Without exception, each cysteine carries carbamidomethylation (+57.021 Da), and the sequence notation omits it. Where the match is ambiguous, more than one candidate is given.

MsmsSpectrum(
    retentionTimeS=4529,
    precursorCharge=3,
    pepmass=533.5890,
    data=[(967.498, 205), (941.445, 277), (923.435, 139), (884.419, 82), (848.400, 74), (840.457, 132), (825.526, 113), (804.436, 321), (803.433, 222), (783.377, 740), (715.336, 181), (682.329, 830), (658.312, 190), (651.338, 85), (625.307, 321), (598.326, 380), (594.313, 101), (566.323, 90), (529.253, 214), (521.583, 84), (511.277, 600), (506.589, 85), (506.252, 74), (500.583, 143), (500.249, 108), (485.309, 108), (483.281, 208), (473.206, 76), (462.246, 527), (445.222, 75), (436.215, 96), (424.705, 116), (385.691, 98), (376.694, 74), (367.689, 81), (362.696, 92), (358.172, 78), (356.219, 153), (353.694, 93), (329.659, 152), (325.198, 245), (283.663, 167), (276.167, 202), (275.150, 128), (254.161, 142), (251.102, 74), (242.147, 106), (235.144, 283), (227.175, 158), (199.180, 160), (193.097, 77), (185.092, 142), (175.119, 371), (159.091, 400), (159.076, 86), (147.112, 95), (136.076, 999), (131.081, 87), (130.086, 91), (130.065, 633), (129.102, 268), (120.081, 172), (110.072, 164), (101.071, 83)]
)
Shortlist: {"RPAWM(ox)GTTGYWTR": "high"}
Modified residues: oxidation on M5
Formula: C72H103N21O19S
Mass error: -0.5 ppm
Bond coverage: 11 of 12
Source protein: Kynurenine 3-monooxygenase (Kmo, Q91WN4)
Taxon: Mus musculus
Annotated peaks:
136.076	Imm-Y
682.329	y5
783.377	y6
511.277	b4
462.246	y3
159.091	Imm-W
175.119	y1
625.307	y4
941.445	y8
325.198	b3
483.281	a4
276.167	y2
658.312	b5
715.336	b6
329.659	b5^2+
254.161	b2
923.435	y8-H2O
594.313	b5-CH4SO
131.081	internal-GT-CO
159.076	internal-GT
651.338	b6-CH4SO
884.419	y7
358.172	b6^2+
445.222	y3-NH3

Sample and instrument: Organism: Mus musculus. Sample conditions: genotype: wild type; material: kidney; extract: integral membrane fraction (carbonate-extracted); time: adult. Digested with trypsin.